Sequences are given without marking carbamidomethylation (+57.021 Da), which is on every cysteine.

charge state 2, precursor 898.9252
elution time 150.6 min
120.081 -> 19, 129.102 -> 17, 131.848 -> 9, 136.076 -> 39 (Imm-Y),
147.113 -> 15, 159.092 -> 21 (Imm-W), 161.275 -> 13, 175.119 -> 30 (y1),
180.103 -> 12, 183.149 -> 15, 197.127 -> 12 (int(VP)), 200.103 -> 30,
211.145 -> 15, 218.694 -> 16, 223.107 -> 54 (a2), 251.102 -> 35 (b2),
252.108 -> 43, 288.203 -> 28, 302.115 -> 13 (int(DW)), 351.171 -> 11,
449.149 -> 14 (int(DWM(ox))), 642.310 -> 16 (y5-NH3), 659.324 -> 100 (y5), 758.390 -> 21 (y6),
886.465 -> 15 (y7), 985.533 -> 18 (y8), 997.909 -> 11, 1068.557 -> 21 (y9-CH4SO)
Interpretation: SYIDWM(ox)VQVPWNSR, probability 90%
Formula: C82H117N21O23S
Monoisotopic mass: 1795.8352 Da
Error: +0.4 ppm
Explained intensity: 62%
Backbone bonds with an ion: 6 of 13
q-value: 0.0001
Source protein: Lon protease (lon, B4EU55)
Residues: 293-306

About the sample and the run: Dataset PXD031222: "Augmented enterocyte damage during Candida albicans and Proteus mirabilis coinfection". The study's record names Candida albicans and Proteus mirabilis HI4320. Sample conditions: strain: HI4320; medium: KBM cell culture medium; treatment: none (unconditioned medium); time: 5 h. Proteolytic enzyme: trypsin. Mass spectrometer used: Q Exactive HF.